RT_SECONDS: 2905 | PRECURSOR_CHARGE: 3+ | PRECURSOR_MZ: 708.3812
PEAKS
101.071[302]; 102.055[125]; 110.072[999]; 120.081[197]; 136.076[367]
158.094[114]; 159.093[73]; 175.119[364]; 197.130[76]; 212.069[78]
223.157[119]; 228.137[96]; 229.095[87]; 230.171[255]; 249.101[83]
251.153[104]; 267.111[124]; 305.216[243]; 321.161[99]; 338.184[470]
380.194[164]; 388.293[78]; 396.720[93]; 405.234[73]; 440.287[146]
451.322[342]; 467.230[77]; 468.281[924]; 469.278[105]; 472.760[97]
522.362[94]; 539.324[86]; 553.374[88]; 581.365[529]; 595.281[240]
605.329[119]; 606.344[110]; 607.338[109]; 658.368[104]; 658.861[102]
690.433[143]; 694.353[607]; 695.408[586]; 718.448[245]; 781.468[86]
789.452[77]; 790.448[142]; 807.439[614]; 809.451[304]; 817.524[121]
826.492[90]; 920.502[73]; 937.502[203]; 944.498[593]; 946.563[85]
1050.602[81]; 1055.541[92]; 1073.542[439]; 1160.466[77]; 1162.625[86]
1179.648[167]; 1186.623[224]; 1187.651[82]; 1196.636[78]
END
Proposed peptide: [+304.2071]-YINNQLEHLVQEYR (high)
Chemical formula: C89[13C]7H148N24[15N]2O28; Error: +4.0 ppm; Intensity explained: 75%; Bond coverage: 13 of 13; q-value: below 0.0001; Source protein: Intraflagellar transport protein 57 homolog (Ift57, Q8BXG3); Residues: 306-319; Protein's organism: Mus musculus; Measured neutral mass: 2122.122 Da
Fragment assignments: immonium H at 110.072, b1 at 468.281, y6 at 807.439, y5 at 694.353, y7 at 944.498, b3 at 695.408, b2 at 581.365, y2 at 338.184, y8 at 1073.542, immonium Y at 136.076, y1 at 175.119, b4 at 809.451, immonium Q at 101.071, cleaved tag at 305.216, y4 at 595.281, y9 at 1186.623, b5 at 937.502, b7 at 1179.648, internal-LEH at 380.194, a1 at 440.287, immonium E at 102.055, internal-EH at 267.111, internal-HL-28 at 223.157, y1-17 at 158.094, internal-HL at 251.153, b8^2+ at 658.861, y2-17 at 321.161, y7^2+ at 472.760, internal-IN at 228.137, y8-18 at 1055.541, a2 at 553.374, internal-NN at 229.095, b7-17 at 1162.625, internal-EH-18 at 249.101, b6 at 1050.602, y3 at 467.230

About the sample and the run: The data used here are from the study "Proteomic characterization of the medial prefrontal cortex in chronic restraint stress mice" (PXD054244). Species sampled: Mus musculus. Recorded for this sample: material: medial prefrontal cortex. Digestion was done with trypsin. Tandem mass spectra were obtained on Orbitrap Fusion Lumos.